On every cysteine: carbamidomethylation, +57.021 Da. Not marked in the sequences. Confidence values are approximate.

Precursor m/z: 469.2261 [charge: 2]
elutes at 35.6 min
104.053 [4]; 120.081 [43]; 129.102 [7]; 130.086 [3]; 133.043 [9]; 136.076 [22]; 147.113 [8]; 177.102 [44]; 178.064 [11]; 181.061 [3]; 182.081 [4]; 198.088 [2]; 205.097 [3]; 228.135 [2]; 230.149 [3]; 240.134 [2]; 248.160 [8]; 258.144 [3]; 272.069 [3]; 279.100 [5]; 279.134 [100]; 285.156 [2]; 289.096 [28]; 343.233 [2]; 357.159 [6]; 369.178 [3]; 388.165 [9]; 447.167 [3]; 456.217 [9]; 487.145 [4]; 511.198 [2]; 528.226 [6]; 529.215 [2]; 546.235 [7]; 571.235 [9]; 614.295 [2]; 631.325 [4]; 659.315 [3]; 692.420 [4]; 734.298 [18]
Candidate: CQVTGIPY, probability 0.98
Mods: only the fixed ones; Monoisotopic mass: 936.4375 Da; Backbone bonds with an ion: 5 of 7; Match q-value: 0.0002; Precursor neutral mass: 936.438 Da; Termini: one end was not made by the enzyme
Identified fragments: 133.04 = a1, 136.08 = imm Y, 182.08 = y1, 228.14 = int. QV, 240.13 = int. VTG-H2O, 258.14 = int. VTG, 272.07 = b2-NH3, 279.13 = y2, 289.10 = b2, 388.17 = b3, 528.23 = b5-H2O, 546.24 = b5, 631.33 = a6, 659.32 = b6

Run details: The digestion used trypsin. Note that the data were acquired on Q Exactive HF with HCD fragmentation.